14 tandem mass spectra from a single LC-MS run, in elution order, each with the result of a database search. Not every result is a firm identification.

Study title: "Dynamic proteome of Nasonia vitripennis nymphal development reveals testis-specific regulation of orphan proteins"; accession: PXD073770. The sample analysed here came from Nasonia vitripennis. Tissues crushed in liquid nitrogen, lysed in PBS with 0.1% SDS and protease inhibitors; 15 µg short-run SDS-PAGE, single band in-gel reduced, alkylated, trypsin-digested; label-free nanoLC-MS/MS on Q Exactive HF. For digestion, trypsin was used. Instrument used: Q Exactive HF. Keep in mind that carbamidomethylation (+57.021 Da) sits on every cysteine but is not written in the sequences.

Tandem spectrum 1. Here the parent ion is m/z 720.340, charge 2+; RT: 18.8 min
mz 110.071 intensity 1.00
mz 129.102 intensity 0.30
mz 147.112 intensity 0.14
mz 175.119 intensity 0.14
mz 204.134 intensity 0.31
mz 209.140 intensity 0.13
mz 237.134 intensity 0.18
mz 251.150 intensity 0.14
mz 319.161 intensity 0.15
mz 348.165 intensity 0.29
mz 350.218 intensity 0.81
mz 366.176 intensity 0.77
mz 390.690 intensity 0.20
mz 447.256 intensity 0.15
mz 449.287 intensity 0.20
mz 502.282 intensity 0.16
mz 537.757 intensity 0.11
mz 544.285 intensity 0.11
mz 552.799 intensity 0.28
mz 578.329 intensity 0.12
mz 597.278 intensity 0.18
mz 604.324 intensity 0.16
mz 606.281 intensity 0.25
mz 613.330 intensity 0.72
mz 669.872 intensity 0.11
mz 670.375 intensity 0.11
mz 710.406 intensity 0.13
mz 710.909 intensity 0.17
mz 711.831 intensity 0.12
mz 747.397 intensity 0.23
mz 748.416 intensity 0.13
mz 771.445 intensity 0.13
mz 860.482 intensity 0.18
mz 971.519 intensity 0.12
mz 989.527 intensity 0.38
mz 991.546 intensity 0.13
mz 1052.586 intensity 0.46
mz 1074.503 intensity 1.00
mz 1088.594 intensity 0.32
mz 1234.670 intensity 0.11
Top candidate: DIHPANVDNSTEK
Reliability: 90%
Chemical formula: C59H94N18O24
Monoisotopic mass: 1438.6688 Da
Explained intensity: 38%
Bonds covered: 3 of 12
Measured neutral mass: 1438.665 Da
Explained peaks:
| m/z | ion |
|---|---|
| 1074.503 | y10 |
| 110.071 | immonium H |
| 366.176 | b3 |
| 129.102 | y1-H2O |
| 348.165 | b3-H2O |
| 606.281 | y11²⁺ |
| 597.278 | y11-H2O²⁺ |
| 147.112 | y1 |
| 711.831 | p-NH3²⁺ |
| 537.757 | y10²⁺ |
Further peaks fit a co-eluting peptide: VLHVELGKDKDGK [z=2] - y2 204.134, y3 319.161, b3 350.218, y4 447.256, b4 449.287, b5 578.329, y7 747.397, y8 860.482, y9 989.527, y10 1088.594, b11 1234.670

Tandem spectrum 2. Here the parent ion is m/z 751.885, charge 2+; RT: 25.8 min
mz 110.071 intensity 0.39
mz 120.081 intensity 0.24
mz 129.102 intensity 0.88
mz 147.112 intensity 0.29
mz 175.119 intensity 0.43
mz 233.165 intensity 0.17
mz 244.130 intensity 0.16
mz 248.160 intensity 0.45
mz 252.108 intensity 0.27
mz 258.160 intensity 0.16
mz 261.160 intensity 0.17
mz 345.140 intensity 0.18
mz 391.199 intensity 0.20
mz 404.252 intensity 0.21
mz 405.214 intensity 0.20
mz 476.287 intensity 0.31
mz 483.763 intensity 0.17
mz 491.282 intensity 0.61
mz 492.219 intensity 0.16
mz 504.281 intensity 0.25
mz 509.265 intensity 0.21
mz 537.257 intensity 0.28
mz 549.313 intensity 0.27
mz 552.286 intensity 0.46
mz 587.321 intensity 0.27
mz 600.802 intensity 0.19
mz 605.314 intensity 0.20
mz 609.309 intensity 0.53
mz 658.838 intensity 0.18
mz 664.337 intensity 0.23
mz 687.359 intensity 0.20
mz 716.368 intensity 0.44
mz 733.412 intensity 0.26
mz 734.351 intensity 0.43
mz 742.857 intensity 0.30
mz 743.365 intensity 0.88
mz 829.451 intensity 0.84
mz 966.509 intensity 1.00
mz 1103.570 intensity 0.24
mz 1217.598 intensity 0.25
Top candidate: WVNHHLENAGIGR
Reliability: 99%
Chemical formula: C66H99N23O18
Monoisotopic mass: 1501.7538 Da
Explained intensity: 53%
Bonds covered: 8 of 12
From protein: Plastin-2 (A0A7M7H9A6)
Measured neutral mass: 1501.755 Da
Explained peaks:
| m/z | ion |
|---|---|
| 966.509 | y9 |
| 743.365 | p-NH3²⁺ |
| 829.451 | y8 |
| 609.309 | y11²⁺ |
| 552.286 | y10²⁺ |
| 716.368 | y7 |
| 175.119 | y1 |
| 110.071 | immonium H |
| 537.257 | b4 |
| 252.108 | NH internal |
| 587.321 | y6 |
| 1217.598 | y11 |
| 1103.570 | y10 |
| 509.265 | a4 |
| 600.802 | y11-NH3²⁺ |
| 658.838 | y12²⁺ |
| 483.763 | y9²⁺ |
| 258.160 | a2 |

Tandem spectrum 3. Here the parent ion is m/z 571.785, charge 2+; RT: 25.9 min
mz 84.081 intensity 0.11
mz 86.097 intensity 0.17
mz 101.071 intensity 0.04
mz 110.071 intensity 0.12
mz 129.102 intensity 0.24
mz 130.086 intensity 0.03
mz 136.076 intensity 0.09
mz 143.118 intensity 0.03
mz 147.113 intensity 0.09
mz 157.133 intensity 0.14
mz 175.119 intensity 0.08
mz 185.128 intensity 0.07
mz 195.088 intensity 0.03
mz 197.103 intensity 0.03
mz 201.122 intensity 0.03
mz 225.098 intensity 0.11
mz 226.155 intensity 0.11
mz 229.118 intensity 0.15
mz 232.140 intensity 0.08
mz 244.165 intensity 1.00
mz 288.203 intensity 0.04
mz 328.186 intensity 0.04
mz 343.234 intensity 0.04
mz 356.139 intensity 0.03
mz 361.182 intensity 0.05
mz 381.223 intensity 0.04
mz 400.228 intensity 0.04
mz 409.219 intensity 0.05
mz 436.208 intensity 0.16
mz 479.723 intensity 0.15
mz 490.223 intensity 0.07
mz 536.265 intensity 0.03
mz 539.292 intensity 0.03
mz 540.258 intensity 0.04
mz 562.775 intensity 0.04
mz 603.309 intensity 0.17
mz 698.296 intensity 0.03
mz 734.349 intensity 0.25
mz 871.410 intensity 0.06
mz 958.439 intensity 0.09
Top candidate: ALSHMIEEGR
Reliability: 99%
Chemical formula: C47H79N15O16S
Monoisotopic mass: 1141.5550 Da
Explained intensity: 72%
Bonds covered: 9 of 9
Measured neutral mass: 1141.555 Da
Explained peaks:
| m/z | ion |
|---|---|
| 244.165 | a3 |
| 734.349 | y6 |
| 603.309 | y5 |
| 86.097 | immonium L/I |
| 436.208 | y7²⁺ |
| 479.723 | y8²⁺ |
| 157.133 | a2 |
| 110.071 | immonium H |
| 225.098 | SH internal |
| 958.439 | y8 |
| 232.140 | y2 |
| 175.119 | y1 |
| 185.128 | b2 |
| 490.223 | y4 |
| 871.410 | y7 |
| 361.182 | y3 |
| 409.219 | b4 |
| 562.775 | p-H2O²⁺ |
| 540.258 | b5 |
| 381.223 | a4 |
| 536.265 | y9²⁺ |
| 197.103 | SH-CO internal |
| 201.122 | LS internal |
| 356.139 | SHM internal |

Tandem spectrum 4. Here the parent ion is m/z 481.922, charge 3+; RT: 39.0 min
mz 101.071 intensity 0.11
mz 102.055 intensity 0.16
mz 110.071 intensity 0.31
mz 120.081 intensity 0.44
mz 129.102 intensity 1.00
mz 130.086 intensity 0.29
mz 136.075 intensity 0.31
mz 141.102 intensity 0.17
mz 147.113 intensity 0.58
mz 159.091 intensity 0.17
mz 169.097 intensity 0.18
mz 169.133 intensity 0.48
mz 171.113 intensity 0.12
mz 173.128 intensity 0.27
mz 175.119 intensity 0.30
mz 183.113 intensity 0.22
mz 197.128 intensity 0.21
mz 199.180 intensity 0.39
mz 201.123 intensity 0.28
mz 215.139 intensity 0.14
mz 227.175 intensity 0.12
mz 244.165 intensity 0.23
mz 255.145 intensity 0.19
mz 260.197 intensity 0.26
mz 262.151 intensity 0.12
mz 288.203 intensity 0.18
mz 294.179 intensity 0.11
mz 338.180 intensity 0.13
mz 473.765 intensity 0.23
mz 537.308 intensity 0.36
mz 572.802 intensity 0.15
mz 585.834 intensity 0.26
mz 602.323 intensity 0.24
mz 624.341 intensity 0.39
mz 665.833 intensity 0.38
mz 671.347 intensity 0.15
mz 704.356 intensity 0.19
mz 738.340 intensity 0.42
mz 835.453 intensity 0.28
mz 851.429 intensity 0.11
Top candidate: LGEADLDKGGAELR
Reliability: 90%
Chemical formula: C60H102N18O23
Monoisotopic mass: 1442.7365 Da
Explained intensity: 14%
Bonds covered: 6 of 13
Measured neutral mass: 1442.744 Da
Explained peaks:
| m/z | ion |
|---|---|
| 665.833 | y13²⁺ |
| 175.119 | y1 |
| 602.323 | y6 |
| 288.203 | y2 |
| 102.055 | immonium E |
| 572.802 | y11²⁺ |
| 171.113 | b2 |

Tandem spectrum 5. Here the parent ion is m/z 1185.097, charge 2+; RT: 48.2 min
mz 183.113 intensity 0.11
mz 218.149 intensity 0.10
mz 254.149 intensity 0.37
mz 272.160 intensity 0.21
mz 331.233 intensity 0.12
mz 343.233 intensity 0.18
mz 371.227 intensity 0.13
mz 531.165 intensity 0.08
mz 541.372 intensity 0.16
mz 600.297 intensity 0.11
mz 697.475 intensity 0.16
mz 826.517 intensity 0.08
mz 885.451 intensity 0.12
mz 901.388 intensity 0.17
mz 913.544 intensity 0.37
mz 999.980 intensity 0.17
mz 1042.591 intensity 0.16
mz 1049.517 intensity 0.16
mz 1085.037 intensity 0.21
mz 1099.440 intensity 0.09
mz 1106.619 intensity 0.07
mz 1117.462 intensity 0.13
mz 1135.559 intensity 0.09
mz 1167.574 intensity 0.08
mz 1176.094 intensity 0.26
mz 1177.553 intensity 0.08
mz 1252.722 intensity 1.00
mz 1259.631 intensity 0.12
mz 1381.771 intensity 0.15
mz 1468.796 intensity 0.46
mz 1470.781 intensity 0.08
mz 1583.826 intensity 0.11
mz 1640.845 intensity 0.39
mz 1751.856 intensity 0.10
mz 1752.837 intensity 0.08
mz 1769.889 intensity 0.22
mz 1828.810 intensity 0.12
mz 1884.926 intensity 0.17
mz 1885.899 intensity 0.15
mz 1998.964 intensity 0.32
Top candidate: VTAVNDEGDSEPLESERPIIAK
Reliability: 99%
Chemical formula: C100H165N27O39
Monoisotopic mass: 2368.1758 Da
Explained intensity: 89%
Bonds covered: 18 of 21
Measured neutral mass: 2368.179 Da
Explained peaks:
| m/z | ion |
|---|---|
| 1252.722 | y11 |
| 1468.796 | y13 |
| 1640.845 | y15 |
| 254.149 | b3-H2O |
| 913.544 | y8 |
| 1998.964 | y18 |
| 1176.094 | p-H2O²⁺ |
| 1769.889 | y16 |
| 272.160 | b3 |
| 1085.037 | y20²⁺ |
| 343.233 | a4 |
| 1884.926 | y17 |
| 999.980 | y18²⁺ |
| 901.388 | b9 |
| 697.475 | y6 |
| 541.372 | y5 |
| 1049.517 | y19²⁺ |
| 1042.591 | y9 |
| 1381.771 | y12 |
| 371.227 | b4 |
| 1117.462 | b11 |
| 1828.810 | b17 |
| 331.233 | y3 |
| 885.451 | y16²⁺ |
| 183.113 | b2-H2O |
| 1583.826 | y14 |
| 600.297 | b6 |
| 218.149 | y2 |
| 1099.440 | b11-H2O |
| 1135.559 | y21²⁺ |
| 826.517 | y7 |

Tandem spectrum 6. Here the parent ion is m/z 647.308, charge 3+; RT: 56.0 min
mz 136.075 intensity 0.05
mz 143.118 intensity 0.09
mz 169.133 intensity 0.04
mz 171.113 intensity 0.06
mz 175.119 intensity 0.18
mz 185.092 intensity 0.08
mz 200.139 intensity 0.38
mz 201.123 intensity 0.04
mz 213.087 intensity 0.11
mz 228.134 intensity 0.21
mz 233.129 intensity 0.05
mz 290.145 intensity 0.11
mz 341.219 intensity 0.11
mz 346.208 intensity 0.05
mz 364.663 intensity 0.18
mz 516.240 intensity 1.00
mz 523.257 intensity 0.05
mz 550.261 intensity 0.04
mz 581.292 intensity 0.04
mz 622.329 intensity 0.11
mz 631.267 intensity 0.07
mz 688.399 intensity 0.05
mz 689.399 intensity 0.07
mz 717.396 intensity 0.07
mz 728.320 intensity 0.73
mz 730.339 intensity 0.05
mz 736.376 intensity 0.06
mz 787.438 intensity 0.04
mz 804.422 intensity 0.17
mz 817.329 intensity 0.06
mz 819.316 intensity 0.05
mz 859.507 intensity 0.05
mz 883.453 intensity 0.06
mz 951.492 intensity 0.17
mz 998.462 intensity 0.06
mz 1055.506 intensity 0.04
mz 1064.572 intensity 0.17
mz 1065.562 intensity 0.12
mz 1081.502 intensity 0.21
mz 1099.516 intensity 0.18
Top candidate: GLSQHVNFDTIPDPEDR
Reliability: 99%
Chemical formula: C83H126N24O30
Monoisotopic mass: 1938.9072 Da
Explained intensity: 62%
Bonds covered: 11 of 16
Measured neutral mass: 1938.902 Da
Explained peaks:
| m/z | ion |
|---|---|
| 516.240 | y4 |
| 728.320 | y6 |
| 1081.502 | b10-H2O |
| 175.119 | y1 |
| 1099.516 | b10 |
| 364.663 | y6²⁺ |
| 622.329 | b6 |
| 213.087 | PD internal |
| 290.145 | y2 |
| 143.118 | a2 |
| 185.092 | PD-CO internal |
| 631.267 | y5 |
| 998.462 | b9 |
| 736.376 | b7 |
| 171.113 | b2 |
| 523.257 | b5 |
| 201.123 | LS internal |
| 550.261 | b10²⁺ |

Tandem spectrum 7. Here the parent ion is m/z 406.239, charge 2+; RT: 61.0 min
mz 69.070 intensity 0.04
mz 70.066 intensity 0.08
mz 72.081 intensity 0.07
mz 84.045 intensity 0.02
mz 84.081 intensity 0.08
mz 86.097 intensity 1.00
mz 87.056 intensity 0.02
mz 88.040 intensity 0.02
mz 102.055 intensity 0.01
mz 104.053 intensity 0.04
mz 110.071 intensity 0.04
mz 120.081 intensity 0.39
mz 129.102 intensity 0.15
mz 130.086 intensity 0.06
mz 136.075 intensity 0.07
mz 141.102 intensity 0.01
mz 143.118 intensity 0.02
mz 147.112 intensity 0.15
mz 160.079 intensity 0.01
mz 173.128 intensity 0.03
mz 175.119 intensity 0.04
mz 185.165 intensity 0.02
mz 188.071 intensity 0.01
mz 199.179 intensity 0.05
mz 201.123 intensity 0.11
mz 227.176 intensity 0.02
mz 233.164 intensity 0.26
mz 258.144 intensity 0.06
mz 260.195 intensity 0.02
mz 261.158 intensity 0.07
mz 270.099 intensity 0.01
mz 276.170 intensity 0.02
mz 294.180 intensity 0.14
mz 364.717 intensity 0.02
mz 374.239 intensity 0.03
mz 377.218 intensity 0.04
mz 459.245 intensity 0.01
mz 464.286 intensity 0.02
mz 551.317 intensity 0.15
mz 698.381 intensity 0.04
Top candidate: IFSGIFK
Reliability: 95%
Not ruled out: FLSGIFK 5%
Chemical formula: C41H62N8O9
Monoisotopic mass: 810.4640 Da
Explained intensity: 75%
Bonds covered: 5 of 6
Measured neutral mass: 810.463 Da
Explained peaks (first sequence):
| m/z | ion |
|---|---|
| 86.097 | immonium L/I |
| 120.081 | immonium F |
| 233.164 | a2 |
| 129.102 | y1-H2O |
| 147.112 | y1 |
| 551.317 | y5 |
| 294.180 | y2 |
| 84.081 | immonium K-NH3 |
| 261.158 | b2 |
| 258.144 | SGI internal |
| 130.086 | y1-NH3 |
| 698.381 | y6 |
| 276.170 | y2-H2O |
| 464.286 | y4 |

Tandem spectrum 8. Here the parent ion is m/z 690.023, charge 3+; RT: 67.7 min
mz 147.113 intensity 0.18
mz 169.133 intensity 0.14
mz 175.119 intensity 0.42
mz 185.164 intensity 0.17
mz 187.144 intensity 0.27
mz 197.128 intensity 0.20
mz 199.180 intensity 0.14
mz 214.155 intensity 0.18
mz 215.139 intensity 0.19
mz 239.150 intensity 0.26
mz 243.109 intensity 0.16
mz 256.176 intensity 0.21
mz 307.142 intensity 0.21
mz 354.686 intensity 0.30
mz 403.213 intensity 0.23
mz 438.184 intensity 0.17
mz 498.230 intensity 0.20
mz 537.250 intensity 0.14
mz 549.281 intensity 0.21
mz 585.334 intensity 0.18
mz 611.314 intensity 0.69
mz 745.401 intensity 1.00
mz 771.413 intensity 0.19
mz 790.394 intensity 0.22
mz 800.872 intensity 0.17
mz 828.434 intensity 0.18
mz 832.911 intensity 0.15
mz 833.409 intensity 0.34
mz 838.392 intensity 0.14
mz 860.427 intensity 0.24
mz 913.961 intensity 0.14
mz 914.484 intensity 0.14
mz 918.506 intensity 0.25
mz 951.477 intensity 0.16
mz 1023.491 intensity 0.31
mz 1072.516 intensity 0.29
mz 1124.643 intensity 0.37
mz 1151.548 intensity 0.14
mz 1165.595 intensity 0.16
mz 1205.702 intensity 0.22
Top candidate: NQVELGEIIGEGQFGNVHK
Reliability: 60%
Not ruled out: QLILVGDHCQLGPVVMCK selected as M+1 15%
Measured neutral mass: 2067.047 Da
Explained peaks (first sequence):
| m/z | ion |
|---|---|
| 1072.516 | y10 |
| 147.113 | y1 |
| 1165.595 | b11-NH3 |
| 243.109 | b2 |

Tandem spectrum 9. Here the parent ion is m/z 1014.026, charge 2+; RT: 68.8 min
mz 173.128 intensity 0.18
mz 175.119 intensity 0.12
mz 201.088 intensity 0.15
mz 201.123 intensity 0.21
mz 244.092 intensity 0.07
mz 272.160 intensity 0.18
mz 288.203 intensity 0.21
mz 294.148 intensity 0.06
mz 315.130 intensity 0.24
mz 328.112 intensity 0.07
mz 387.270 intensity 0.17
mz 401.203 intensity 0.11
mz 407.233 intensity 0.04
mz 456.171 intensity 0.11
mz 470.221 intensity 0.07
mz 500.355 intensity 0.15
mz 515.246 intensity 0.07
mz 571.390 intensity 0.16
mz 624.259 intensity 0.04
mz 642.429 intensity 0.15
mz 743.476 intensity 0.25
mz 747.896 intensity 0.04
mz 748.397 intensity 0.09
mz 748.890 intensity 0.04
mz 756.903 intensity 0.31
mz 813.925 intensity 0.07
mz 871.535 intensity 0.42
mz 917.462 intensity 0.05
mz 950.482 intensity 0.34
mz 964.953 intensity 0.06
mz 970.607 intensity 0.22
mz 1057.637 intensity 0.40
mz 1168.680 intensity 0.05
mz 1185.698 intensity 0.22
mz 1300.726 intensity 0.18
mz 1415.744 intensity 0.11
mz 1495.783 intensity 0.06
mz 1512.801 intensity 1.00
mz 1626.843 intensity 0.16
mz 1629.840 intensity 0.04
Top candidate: SIAENPDDQSVQTAALVLR
Reliability: 99%
Chemical formula: C85H143N25O32
Monoisotopic mass: 2026.0331 Da
Explained intensity: 88%
Bonds covered: 17 of 18
Measured neutral mass: 2026.037 Da
Explained peaks:
| m/z | ion |
|---|---|
| 1512.801 | y14 |
| 871.535 | y8 |
| 1057.637 | y10 |
| 756.903 | y14²⁺ |
| 743.476 | y7 |
| 315.130 | AEN internal |
| 970.607 | y9 |
| 1185.698 | y11 |
| 288.203 | y2 |
| 201.123 | b2 |
| 272.160 | b3 |
| 1300.726 | y12 |
| 173.128 | a2 |
| 387.270 | y3 |
| 571.390 | y5 |
| 1626.843 | y15 |
| 500.355 | y4 |
| 201.088 | AE internal |
| 642.429 | y6 |
| 175.119 | y1 |
| 456.171 | ENPD internal |
| 401.203 | b4 |
| 1415.744 | y13 |
| 748.397 | y14-NH3²⁺ |
| 328.112 | PDD internal |
| 515.246 | b5 |
| 244.092 | EN internal |
| 813.925 | y15²⁺ |
| 1495.783 | y14-NH3 |
| 747.896 | y14-H2O²⁺ |

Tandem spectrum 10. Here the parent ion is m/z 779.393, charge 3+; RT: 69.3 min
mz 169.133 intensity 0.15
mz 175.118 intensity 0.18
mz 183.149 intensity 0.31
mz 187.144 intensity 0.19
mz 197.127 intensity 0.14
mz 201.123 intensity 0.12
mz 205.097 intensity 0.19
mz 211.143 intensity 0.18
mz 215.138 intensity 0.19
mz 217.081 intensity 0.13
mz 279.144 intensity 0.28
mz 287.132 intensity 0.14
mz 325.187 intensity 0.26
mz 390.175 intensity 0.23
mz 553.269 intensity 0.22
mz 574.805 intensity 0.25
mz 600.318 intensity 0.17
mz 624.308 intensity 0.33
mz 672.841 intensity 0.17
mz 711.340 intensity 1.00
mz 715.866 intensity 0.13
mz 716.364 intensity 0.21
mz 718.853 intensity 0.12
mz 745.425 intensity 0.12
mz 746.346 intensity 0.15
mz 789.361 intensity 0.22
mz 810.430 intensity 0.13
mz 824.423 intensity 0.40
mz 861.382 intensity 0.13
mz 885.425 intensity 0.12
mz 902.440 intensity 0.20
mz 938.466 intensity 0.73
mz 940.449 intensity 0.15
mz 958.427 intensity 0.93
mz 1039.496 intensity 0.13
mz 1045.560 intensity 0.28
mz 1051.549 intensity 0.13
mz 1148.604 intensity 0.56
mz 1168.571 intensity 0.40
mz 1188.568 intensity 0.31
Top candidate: DKESTIDITGQPLNISAAYSGR
Reliability: 90%
Chemical formula: C99H162N28O37
Monoisotopic mass: 2335.1656 Da
Explained intensity: 61%
Bonds covered: 10 of 21
Measured neutral mass: 2335.157 Da
Explained peaks:
| m/z | ion |
|---|---|
| 711.340 | y7 |
| 938.466 | y9 |
| 1148.604 | y11 |
| 824.423 | y8 |
| 624.308 | y6 |
| 1188.568 | b11 |
| 183.149 | PL-CO internal |
| 325.187 | PLN internal |
| 574.805 | y11²⁺ |
| 553.269 | y5 |
| 789.361 | b7 |
| 902.440 | b8 |
| 187.144 | TI-CO internal |
| 215.138 | TI internal |
| 175.118 | y1 |
| 211.143 | PL internal |
| 287.132 | TGQ internal |
| 197.127 | TI-H2O internal |
| 1051.549 | y10 |
| 217.081 | ES internal |
| 201.123 | IS internal |
| 885.425 | b8-NH3 |

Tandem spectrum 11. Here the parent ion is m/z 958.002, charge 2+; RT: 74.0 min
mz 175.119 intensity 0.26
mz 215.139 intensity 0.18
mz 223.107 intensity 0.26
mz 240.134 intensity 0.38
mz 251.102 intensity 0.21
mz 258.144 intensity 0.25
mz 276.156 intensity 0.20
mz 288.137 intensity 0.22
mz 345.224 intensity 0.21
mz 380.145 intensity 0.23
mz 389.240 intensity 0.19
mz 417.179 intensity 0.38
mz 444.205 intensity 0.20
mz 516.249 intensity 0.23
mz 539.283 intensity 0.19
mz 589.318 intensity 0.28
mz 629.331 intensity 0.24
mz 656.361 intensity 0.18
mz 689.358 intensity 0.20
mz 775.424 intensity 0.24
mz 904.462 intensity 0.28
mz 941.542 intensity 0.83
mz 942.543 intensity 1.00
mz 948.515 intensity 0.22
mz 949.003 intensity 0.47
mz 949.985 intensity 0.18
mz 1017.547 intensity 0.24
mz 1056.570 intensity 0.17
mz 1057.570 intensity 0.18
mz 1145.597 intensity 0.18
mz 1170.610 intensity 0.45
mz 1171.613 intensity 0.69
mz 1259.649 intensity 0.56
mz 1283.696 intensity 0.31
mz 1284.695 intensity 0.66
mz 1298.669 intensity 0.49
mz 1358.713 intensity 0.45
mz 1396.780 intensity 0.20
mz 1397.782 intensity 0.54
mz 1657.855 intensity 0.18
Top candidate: EKADIVNQIESVAEIEK
Reliability: 99%
Chemical formula: C82H139N21O31
Monoisotopic mass: 1913.9946 Da
Explained intensity: 34%
Bonds covered: 11 of 16
From protein: NADH dehydrogenase [ubiquinone] 1 alpha subcomplex subunit 5 (A0A7M6W8F8)
Measured neutral mass: 1913.989 Da
Explained peaks:
| m/z | ion |
|---|---|
| 1259.649 | y11 |
| 949.003 | p-H2O²⁺ |
| 1358.713 | y12 |
| 240.134 | b2-H2O |
| 904.462 | y8 |
| 589.318 | y5 |
| 258.144 | b2 |
| 775.424 | y7 |
| 1017.547 | y9 |
| 276.156 | y2 |
| 444.205 | b4 |
| 539.283 | b5-H2O |
| 389.240 | y3 |
| 1657.855 | y15 |
| 656.361 | b6 |
| 1145.597 | y10 |

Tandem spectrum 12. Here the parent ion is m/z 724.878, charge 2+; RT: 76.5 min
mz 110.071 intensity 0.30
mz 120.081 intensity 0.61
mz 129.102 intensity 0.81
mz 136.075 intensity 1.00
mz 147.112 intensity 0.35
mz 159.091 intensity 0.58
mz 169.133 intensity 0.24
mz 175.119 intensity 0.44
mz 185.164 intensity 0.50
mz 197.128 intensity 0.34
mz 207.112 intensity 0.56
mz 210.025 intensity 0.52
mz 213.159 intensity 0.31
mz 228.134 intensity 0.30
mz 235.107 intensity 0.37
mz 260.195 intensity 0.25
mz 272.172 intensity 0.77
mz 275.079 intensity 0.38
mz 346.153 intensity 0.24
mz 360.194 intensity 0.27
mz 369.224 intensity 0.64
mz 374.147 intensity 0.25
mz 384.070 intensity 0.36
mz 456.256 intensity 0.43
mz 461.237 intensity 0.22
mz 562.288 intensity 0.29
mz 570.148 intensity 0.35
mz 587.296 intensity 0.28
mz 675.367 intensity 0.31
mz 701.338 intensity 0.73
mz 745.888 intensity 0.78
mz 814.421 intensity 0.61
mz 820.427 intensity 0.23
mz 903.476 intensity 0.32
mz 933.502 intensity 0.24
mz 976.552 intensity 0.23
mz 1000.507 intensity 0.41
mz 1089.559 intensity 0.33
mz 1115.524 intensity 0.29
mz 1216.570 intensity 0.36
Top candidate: LVM[+15.9949]WDILTGQEK
Reliability: 99%
Chemical formula: C65H105N15O20S
Monoisotopic mass: 1447.7381 Da
Explained intensity: 25%
Bonds covered: 7 of 11
From protein: Eukaryotic translation initiation factor 3 subunit B (A0A7M7GFP2)
Measured neutral mass: 1447.741 Da
Explained peaks:
| m/z | ion |
|---|---|
| 129.102 | y1-H2O |
| 159.091 | immonium W |
| 185.164 | a2 |
| 147.112 | y1 |
| 1089.559 | y9 |
| 903.476 | y8 |
| 675.367 | y6 |
| 213.159 | b2 |
| 562.288 | y5 |
| 360.194 | b3 |
| 461.237 | y4 |
Further peaks fit a co-eluting peptide: AYTDWLNMSPPR [z=2] - y1 175.119, b2 235.107, y2 272.172, y3 369.224, y4 456.256, y5 587.296, y6 701.338, y7 814.421, y8 1000.507, y9 1115.524, y10 1216.570

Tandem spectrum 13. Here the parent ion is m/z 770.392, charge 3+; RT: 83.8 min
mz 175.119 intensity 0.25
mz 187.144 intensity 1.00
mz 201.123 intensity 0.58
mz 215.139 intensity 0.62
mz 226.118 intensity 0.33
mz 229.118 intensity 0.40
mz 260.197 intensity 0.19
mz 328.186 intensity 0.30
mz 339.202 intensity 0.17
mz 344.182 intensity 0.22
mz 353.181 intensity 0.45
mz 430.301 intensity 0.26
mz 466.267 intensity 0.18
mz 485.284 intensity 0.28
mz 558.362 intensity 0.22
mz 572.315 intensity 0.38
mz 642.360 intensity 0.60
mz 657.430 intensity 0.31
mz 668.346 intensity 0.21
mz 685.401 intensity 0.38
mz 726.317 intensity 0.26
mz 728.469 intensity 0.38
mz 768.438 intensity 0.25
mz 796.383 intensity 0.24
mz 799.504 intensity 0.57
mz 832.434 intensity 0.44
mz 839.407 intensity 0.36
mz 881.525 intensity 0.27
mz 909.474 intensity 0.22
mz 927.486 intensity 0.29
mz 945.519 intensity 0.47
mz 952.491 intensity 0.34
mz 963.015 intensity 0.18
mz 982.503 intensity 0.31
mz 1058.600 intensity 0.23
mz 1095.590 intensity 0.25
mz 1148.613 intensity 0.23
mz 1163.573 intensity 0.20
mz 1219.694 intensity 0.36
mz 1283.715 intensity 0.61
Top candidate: QQLLSLEDYGDTM[+15.9949]AAVQGLLK
Reliability: 90%
Chemical formula: C100H165N25O35S
Monoisotopic mass: 2308.1621 Da
Explained intensity: 30%
Bonds covered: 8 of 20
Measured neutral mass: 2308.154 Da
Explained peaks:
| m/z | ion |
|---|---|
| 187.144 | y3²⁺ |
| 799.504 | y8 |
| 353.181 | b3-NH3 |
| 728.469 | y7 |
| 657.430 | y6 |
| 927.486 | b8 |
| 430.301 | y4 |
| 909.474 | b8-H2O |
| 558.362 | y5 |
| 260.197 | y2 |
| 466.267 | b4-NH3 |
Further peaks fit a co-eluting peptide: EVVLSAGSIATPQILM[+15.9949]LSGVGPR [z=3] - y1 175.119, b2 229.118, b3 328.186, y5 485.284, y6 572.315, y7 685.401, y8 832.434, y9 945.519, y10 1058.600, y12 1283.715

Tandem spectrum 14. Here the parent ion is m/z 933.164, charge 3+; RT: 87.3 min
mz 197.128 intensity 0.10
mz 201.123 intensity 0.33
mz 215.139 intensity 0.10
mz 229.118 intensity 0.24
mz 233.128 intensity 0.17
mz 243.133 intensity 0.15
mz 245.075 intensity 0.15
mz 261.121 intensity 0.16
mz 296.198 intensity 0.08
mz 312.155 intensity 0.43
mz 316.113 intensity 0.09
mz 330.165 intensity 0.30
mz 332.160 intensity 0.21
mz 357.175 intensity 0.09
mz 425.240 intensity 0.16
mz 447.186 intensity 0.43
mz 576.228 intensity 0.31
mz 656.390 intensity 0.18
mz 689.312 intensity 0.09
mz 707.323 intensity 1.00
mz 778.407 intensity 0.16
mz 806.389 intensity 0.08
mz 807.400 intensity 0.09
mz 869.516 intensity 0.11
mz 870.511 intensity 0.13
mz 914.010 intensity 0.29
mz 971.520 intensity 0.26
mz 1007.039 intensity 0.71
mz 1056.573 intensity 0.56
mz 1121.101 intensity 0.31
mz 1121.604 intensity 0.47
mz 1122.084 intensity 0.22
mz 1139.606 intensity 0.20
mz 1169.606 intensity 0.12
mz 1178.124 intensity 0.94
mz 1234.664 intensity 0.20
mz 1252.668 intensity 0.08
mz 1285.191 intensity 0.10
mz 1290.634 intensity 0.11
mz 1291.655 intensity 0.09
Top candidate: DLTINEVADTWIDQERLPLVTVTR
Reliability: 90%
Chemical formula: C123H201N33O41
Monoisotopic mass: 2796.4658 Da
Explained intensity: 60%
Bonds covered: 9 of 23
Measured neutral mass: 2796.470 Da
Explained peaks:
| m/z | ion |
|---|---|
| 1178.124 | y20²⁺ |
| 1007.039 | y17²⁺ |
| 1056.573 | y18²⁺ |
| 1121.604 | y19²⁺ iso1 |
| 312.155 | b3-H2O |
| 201.123 | a2 |
| 1121.101 | y19²⁺ |
| 330.165 | b3 |
| 914.010 | y15²⁺ |
| 971.520 | y16²⁺ |
| 229.118 | b2 |
| 1234.664 | y21²⁺ |
| 656.390 | y11²⁺ |
| 425.240 | b4-H2O |
| 1169.606 | y20-NH3²⁺ |
| 1285.191 | y22²⁺ |
| 215.139 | LT internal |
| 197.128 | LT-H2O internal |
| 357.175 | INE internal |
| 1252.668 | b22-H2O²⁺ |